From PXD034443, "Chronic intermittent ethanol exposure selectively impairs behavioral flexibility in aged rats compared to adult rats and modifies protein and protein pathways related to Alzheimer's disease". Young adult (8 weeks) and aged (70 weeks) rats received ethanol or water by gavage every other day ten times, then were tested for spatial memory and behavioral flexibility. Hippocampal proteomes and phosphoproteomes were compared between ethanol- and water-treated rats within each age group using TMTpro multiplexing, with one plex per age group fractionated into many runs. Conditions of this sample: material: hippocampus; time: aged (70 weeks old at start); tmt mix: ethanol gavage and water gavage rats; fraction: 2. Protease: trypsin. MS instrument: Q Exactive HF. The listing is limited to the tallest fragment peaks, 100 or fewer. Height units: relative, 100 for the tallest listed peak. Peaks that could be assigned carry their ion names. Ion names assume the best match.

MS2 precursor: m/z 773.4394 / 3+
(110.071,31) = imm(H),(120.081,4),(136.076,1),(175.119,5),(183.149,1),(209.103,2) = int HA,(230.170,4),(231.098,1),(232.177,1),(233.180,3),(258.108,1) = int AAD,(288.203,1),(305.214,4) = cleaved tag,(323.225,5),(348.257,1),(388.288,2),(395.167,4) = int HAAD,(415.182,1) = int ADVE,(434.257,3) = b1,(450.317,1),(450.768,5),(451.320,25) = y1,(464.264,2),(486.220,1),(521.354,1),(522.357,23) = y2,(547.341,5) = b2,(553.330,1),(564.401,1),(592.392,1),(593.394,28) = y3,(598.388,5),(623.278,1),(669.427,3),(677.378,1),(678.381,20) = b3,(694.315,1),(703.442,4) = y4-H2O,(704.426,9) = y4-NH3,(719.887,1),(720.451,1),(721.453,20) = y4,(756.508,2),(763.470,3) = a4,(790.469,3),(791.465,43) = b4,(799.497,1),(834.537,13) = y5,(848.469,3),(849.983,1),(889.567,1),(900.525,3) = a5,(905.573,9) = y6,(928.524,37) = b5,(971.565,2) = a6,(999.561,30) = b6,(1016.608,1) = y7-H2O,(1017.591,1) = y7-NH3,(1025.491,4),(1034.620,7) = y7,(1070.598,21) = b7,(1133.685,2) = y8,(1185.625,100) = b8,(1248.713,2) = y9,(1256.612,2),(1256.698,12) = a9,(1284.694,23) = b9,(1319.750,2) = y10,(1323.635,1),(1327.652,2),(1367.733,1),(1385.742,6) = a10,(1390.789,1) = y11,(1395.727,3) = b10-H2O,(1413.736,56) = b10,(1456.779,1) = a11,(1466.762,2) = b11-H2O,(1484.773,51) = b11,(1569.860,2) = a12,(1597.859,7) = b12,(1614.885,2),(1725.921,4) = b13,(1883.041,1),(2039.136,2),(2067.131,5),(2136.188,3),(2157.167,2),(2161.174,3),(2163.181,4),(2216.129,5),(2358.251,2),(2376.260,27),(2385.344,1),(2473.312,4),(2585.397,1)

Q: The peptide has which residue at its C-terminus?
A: K (lysine).

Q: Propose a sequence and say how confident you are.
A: [TMTpro]-ELMLHAADVEALQAAK[TMTpro] [high]